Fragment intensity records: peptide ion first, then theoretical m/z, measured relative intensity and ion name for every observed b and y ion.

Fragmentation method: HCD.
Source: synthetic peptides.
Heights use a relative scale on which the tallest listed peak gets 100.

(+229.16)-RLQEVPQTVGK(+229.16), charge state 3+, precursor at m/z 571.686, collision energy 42
193.64 5 b1 2+
250.18 1 b2 2+
266.69 1 y3 2+
314.21 10 b3 2+
376.28 18 y1
378.73 88 b4 2+
386.27 8 b1
428.27 20 b5 2+
429.77 2 y6 2+
433.30 100 y2
476.79 17 b6 2+
499.36 6 b2
532.37 39 y3
540.82 13 b7 2+
591.35 3 b8 2+
627.41 6 b3
633.41 42 y4
756.46 38 b4
761.47 7 y5
855.52 11 b5
858.52 12 y6
1080.64 2 b7

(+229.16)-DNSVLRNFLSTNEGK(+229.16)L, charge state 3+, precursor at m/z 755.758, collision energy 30
132.10 4 y1
345.20 92 b1
457.77 57 b6 2+
459.24 17 b2
489.36 19 y2
514.79 32 b7 2+
546.27 19 b3
546.38 100 y3
588.32 28 b8 2+
644.86 45 b9 2+
645.34 74 b4
675.42 38 y4
688.38 28 b10 2+
738.90 23 b11 2+
754.43 13 y11 2+
758.42 36 b5
789.47 36 y5
795.93 28 b12 2+
810.97 9 y12 2+
860.45 51 b13 2+
888.96 6 b14 2+
890.51 21 y6
904.02 13 y14 2+
961.04 57 y15 2+
977.55 60 y7
1090.63 17 y8
1237.70 6 y9
1351.74 11 y10
1375.75 4 b10

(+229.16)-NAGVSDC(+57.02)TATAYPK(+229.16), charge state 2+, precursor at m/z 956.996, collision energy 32
344.21 10 b1
376.28 11 y1
415.25 9 b2
472.27 7 b3
473.33 100 y2
571.34 14 b4
636.39 14 y3
658.37 4 b5
707.43 7 y4
773.40 19 b6
808.48 8 y5
879.51 4 y6
933.43 4 b7
980.56 3 y7
1034.48 4 b8
1105.51 7 b9
1140.59 9 y8
1206.56 7 b10
1255.62 3 y9
1277.60 12 b11
1342.65 7 y10
1440.66 20 b12
1498.74 4 y12
1569.78 2 y13